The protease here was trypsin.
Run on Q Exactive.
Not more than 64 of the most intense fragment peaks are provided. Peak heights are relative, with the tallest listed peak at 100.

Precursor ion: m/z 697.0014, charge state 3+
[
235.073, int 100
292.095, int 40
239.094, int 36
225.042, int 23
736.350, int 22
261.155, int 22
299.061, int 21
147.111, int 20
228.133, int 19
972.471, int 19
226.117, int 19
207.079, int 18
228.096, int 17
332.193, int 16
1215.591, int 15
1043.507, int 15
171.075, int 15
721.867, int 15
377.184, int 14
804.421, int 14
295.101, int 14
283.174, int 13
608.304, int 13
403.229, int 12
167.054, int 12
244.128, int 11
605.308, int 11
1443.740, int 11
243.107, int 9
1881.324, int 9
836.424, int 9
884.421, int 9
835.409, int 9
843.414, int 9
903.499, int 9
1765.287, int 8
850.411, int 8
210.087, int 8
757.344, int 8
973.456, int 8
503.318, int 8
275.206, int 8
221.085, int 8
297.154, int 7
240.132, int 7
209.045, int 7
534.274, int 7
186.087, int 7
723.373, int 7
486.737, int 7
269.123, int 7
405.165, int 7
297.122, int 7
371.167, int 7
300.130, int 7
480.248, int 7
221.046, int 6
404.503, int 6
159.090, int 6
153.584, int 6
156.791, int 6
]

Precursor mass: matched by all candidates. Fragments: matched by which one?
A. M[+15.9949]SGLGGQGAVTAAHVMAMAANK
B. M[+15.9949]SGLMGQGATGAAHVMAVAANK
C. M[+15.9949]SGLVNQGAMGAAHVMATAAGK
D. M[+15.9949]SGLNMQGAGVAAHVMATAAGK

Best fit: A
Tally of matched b and y ions: 16 for A, 6 for B, 6 for C and 3 for D.

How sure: 99%
Fragment matches:
- 147.111: y1
- 261.155: y2
- 332.193: y3
- 403.229: y4
- 534.274: y5
- 605.308: y6
- 736.350: y7
- 835.409: y8
- 972.471: y9
- 486.737: y9++
- 1043.507: y10
- 1215.591: y12
- 608.304: y12++
- 721.867: y15++
- 235.073: b2
- 292.095: b3
- 244.128: y2-NH3
- 171.075: b2-CH4SO
- 228.096: b3-CH4SO
- 757.344: b9-H2O
- 207.079: a2
- 186.087: int. GQ
- 228.133: int. GLG
- 243.107: int. GGQ
- 300.130: int. GGQG